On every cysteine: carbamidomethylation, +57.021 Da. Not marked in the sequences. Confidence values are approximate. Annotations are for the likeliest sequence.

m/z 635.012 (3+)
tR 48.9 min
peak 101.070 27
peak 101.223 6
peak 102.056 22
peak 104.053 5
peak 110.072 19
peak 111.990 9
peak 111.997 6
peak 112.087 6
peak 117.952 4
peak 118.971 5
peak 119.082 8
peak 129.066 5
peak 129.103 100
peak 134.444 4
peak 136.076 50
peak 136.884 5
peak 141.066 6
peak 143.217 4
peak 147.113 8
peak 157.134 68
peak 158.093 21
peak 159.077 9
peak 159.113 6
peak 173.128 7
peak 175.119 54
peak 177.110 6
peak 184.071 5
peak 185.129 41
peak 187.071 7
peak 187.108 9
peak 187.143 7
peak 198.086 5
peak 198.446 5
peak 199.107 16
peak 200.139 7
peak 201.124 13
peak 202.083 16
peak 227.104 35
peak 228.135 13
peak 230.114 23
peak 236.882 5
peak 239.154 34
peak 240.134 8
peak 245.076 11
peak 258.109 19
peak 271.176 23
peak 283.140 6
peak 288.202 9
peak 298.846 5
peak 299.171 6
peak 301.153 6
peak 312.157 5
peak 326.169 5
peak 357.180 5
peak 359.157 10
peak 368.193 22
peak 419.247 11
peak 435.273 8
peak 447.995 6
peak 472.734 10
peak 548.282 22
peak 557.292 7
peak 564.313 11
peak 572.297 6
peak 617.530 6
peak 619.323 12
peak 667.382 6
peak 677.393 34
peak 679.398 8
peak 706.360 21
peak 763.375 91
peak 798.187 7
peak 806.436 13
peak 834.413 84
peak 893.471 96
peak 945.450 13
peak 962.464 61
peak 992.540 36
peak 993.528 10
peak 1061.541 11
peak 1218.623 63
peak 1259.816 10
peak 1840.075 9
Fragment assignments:
102.056 E immonium
112.087 R-NH3 immonium
158.093 y_1-NH3
175.119 y_1
240.134 b_2-H2O
271.176 y_2-NH3
288.202 y_2
326.169 int PEV
435.273 y_3
564.313 y_4
572.297 b_5
667.382 b_6-H2O
677.393 y_5
806.436 y_6
893.471 y_7
992.540 y_8
993.528 b_9-NH3
1218.623 y_10
Putative peptide: KEDAKLPEVSELEFIR
Certainty: 99%
Not ruled out: none found
Calculated mass: 1902.0098 Da
Explained intensity: 28%
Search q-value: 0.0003
Protein match: Probable glycine dehydrogenase (decarboxylating) subunit 2 (gcvP2, S6A4C1)
Location: 34-49
Observed mass: 1902.014 Da
Probable second peptide in the scan: AINSVTQEVQAGSAEMLR, 3+, precursor 635.32. Ions: b_2 185.129, b_3 299.171, y_4 548.282, y_5 619.323, y_7 763.375, y_8 834.413, y_9 962.464, y_10 1061.541

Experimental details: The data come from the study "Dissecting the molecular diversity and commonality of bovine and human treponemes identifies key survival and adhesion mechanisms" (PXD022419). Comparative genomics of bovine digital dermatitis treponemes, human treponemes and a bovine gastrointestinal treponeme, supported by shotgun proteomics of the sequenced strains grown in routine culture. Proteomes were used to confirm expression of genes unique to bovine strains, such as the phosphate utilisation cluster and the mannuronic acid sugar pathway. Recorded for this sample: organism: Treponema pedis; material: cell pellet. Enzyme: trypsin. Acquisition instrument: Q Exactive.